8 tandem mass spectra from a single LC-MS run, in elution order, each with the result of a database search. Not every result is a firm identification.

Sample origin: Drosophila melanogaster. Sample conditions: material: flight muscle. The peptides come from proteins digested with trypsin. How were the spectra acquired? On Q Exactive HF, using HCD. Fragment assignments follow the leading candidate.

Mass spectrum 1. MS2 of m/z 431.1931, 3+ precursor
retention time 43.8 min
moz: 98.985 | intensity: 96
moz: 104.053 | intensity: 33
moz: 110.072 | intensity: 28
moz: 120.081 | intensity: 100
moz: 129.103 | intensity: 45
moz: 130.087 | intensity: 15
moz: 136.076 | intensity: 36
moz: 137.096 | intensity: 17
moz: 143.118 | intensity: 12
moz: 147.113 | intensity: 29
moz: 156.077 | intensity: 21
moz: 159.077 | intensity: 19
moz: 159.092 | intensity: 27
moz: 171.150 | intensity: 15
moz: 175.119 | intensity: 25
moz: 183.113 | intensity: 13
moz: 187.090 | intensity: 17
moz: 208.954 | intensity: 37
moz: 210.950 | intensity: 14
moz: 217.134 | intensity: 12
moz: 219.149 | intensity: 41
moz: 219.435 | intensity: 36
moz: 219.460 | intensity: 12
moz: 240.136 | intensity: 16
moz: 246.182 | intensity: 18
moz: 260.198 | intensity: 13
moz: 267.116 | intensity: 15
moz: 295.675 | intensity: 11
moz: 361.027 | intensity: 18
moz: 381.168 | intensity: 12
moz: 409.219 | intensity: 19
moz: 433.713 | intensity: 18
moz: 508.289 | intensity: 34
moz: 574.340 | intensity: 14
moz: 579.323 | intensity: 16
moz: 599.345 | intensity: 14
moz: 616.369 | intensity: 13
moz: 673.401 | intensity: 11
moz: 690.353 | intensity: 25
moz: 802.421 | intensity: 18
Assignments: none made
ID: no peptide assigned

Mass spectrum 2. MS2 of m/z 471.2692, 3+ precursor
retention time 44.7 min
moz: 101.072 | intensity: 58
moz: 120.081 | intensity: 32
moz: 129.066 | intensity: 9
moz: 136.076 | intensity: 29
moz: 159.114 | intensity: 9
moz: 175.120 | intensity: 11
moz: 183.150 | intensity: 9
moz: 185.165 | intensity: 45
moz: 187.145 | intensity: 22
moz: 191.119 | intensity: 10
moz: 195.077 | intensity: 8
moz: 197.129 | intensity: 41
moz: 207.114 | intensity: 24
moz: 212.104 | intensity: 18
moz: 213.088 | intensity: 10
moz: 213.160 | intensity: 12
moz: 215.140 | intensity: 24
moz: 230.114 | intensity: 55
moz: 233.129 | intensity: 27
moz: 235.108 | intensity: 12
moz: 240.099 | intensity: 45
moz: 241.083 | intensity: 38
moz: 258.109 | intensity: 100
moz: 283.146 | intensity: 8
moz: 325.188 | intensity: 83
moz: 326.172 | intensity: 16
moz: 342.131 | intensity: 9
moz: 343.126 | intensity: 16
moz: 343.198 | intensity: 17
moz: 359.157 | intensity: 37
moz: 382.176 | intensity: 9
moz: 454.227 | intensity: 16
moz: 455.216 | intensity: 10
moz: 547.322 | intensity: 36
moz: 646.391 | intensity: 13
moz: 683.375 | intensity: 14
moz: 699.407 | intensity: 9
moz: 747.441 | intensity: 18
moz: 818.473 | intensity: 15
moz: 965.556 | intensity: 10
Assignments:
185.165 → a2
547.322 → y5
120.081 → imm F
136.076 → imm Y
747.441 → y7
818.473 → y8
646.391 → y6
213.160 → b2
965.556 → y9
382.176 → int(AYF)
ID: VIAYFATVGASK[Carbamidomethyl]K, 40%; or VIAYFATVGASKK[Carbamidomethyl], 35%; or something unlisted, 25%
Positional isomers that this scan does not fully resolve.

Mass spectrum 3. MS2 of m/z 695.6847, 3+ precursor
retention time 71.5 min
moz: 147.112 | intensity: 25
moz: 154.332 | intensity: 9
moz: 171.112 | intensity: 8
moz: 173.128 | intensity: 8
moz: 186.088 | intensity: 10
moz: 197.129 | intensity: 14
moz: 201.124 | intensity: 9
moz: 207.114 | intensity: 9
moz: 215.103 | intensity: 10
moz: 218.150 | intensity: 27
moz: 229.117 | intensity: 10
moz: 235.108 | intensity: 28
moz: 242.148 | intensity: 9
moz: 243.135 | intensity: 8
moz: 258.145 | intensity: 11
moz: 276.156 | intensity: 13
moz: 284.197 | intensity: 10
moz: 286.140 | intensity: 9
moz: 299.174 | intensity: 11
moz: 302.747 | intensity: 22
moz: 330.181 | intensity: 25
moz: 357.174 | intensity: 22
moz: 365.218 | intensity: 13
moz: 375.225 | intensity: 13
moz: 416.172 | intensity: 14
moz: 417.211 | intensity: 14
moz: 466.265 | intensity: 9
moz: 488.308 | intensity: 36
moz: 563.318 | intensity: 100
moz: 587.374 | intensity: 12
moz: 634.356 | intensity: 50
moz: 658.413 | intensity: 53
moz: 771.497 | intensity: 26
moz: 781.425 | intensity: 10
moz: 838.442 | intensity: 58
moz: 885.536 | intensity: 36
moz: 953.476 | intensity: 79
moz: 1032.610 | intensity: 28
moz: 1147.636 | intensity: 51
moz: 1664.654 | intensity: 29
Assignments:
563.318 → y5
953.476 → y9
838.442 → y8
634.356 → y6
235.108 → b2
218.150 → y2
147.112 → y1
330.181 → b3-H2O
357.174 → int(LEN)
417.211 → int(FAPT)
365.218 → y3
229.117 → int(ID)
781.425 → y7
186.088 → int(GQ)
286.140 → int(IDG)
207.114 → a2
242.148 → int(QI)
466.265 → y4
201.124 → y2-NH3
243.135 → int(LE)
ID: FSLLENEGQIDGFAPTFAK as its M+1 isotope, 98%
Source protein: Bent, isoform I (bt, L0MN91)

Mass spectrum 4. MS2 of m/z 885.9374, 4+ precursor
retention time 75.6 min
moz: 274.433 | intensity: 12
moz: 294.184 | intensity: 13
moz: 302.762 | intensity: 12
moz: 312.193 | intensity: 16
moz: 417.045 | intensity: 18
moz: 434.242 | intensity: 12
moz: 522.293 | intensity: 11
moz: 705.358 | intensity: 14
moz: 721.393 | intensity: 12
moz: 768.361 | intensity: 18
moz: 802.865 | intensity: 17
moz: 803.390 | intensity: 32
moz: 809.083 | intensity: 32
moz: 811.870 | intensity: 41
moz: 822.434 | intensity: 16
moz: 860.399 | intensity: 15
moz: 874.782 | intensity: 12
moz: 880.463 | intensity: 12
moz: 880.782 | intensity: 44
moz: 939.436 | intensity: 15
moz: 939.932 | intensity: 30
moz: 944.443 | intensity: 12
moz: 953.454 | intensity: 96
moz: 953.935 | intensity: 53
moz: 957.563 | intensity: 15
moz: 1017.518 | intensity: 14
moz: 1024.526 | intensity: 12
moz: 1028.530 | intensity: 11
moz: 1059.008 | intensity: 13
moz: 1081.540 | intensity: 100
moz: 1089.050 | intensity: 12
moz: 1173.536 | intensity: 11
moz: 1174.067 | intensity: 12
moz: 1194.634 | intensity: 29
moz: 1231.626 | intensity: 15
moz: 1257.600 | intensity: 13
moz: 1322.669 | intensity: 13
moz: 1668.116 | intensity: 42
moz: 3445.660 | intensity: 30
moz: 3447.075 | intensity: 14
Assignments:
1081.540 → y11
953.454 → b16 2+
811.870 → b14 2+
1194.634 → y12
768.361 → b13 2+
802.865 → b14-H2O 2+
312.193 → int(PLT)
822.434 → y8
860.399 → b15 2+
1257.600 → b11
1322.669 → y14
294.184 → int(PLT-H2O)
434.242 → y4
1024.526 → y10
944.443 → b16-H2O 2+
721.393 → y7
ID: STHSNHPFHLVDYSPWPLTGAIGAMTTVSGMVK as its M+2 isotope, 90%

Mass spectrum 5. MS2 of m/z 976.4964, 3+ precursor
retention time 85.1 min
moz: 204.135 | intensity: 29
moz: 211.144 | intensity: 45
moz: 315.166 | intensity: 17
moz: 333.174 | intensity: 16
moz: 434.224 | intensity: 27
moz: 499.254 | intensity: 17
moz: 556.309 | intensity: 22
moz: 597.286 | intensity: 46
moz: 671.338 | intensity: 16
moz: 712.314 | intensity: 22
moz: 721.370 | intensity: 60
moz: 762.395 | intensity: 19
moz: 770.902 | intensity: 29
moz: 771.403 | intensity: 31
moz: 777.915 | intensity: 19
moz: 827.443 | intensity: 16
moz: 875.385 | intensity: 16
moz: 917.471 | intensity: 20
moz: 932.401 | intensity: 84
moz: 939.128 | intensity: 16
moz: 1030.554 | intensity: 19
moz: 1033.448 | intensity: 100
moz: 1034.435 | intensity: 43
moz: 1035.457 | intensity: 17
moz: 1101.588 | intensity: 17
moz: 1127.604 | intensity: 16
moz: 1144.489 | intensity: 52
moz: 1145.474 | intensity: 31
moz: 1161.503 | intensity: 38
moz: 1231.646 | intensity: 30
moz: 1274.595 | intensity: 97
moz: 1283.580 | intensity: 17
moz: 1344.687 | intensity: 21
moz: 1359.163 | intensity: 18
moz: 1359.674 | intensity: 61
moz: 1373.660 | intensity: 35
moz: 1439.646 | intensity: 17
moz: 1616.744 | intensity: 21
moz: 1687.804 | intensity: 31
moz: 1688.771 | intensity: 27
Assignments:
1033.448 → y9
1274.595 → y11
932.401 → y8
1144.489 → y10-NH3
597.286 → y5
211.144 → b2
1161.503 → y10
1373.660 → y12
1687.804 → y15
204.135 → y2
434.224 → y4
556.309 → b5
712.314 → y6
1616.744 → y14
777.915 → b14 2+
1359.163 → y24 2+
315.166 → y3-H2O
827.443 → b15 2+
333.174 → y3
875.385 → y7
671.338 → int(PPTFLD)
1127.604 → b10
ID: LPPTFLDASK[Carbamidomethyl]IANEVLQTGYDYTEGK, 70%; or something unlisted, 30%

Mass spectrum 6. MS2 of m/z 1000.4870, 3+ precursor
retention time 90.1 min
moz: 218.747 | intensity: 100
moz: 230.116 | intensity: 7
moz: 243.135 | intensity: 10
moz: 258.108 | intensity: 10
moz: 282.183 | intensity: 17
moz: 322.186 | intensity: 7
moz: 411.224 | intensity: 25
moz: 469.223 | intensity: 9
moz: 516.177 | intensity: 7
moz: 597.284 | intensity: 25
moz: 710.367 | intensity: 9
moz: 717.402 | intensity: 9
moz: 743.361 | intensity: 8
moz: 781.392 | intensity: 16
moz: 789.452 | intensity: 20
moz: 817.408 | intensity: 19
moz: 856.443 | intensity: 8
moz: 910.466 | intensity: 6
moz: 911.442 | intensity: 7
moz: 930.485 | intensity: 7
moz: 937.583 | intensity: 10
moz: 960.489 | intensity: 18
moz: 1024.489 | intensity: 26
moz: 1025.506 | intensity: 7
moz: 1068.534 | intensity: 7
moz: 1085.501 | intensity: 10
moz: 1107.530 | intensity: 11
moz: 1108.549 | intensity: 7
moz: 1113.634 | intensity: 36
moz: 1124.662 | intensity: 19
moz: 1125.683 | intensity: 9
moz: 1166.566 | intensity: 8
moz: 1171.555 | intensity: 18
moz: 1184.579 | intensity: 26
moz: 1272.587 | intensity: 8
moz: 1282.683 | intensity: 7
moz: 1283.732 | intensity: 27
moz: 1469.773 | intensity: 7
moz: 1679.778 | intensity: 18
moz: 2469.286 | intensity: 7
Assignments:
1184.579 → b11
1024.489 → y8
597.284 → y4
411.224 → int(PALE)
1171.555 → y9
960.489 → y8-CH4SO
282.183 → int(PAL)
781.392 → y6
1085.501 → b10
710.367 → y5
469.223 → y3
717.402 → y6-CH4SO
1166.566 → b11-H2O
743.361 → b7
1272.587 → y10
856.443 → b8
322.186 → y2
ID: VGDEITQINDVPALEMTFNEALQM[Oxidation]FR as its M+2 isotope, 90%

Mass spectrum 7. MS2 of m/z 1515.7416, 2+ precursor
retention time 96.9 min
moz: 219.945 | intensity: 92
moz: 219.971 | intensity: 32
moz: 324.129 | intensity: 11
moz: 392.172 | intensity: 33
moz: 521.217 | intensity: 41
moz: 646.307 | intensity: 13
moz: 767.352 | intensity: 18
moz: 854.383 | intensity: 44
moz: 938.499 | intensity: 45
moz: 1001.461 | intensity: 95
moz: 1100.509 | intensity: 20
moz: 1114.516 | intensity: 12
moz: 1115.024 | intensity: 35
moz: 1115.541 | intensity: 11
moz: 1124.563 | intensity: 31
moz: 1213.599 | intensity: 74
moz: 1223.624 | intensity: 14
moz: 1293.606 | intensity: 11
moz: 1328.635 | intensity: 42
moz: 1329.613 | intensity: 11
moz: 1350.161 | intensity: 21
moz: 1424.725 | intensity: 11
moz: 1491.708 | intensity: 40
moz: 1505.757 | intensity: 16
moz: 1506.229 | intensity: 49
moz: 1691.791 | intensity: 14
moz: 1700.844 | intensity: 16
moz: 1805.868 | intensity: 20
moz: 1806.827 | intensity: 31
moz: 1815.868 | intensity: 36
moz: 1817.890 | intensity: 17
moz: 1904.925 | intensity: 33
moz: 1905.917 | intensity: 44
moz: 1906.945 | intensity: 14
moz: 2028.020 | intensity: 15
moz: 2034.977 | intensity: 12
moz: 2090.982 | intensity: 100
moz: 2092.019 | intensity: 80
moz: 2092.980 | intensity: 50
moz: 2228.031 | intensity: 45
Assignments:
2090.982 → y18
1001.461 → y8
1213.599 → y10
1506.229 → prec-NH3 2+
2228.031 → y19
938.499 → b9
854.383 → y7
1905.917 → y16 M+1
1328.635 → y11
521.217 → y4
1491.708 → y12
1815.868 → b17
1115.024 → y19 2+ M+1
392.172 → y3
1904.925 → y16
1124.563 → b11
1350.161 → y24 2+
1805.868 → y15
1100.509 → y9
767.352 → y6
1505.757 → prec-H2O 2+
1700.844 → b16
2028.020 → b19
1691.791 → y14
1223.624 → b12
1114.516 → y19 2+
324.129 → int(HGE)
1293.606 → y23 2+
1424.725 → b14
ID: LTDLSTGIHGEVNSLYDLVFSFVEC[Carbamidomethyl]GR as its M+2 isotope, 99%
Source protein: Leucine-rich PPR motif-containing protein, mitochondrial (bsf, Q9VJ86)

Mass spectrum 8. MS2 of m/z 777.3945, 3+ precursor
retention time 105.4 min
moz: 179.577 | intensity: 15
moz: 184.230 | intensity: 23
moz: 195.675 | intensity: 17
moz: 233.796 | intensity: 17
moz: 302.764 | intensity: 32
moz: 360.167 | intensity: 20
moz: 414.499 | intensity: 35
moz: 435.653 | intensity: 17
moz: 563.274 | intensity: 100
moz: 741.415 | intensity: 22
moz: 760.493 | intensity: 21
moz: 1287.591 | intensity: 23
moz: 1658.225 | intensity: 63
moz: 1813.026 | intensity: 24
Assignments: none made
ID: none found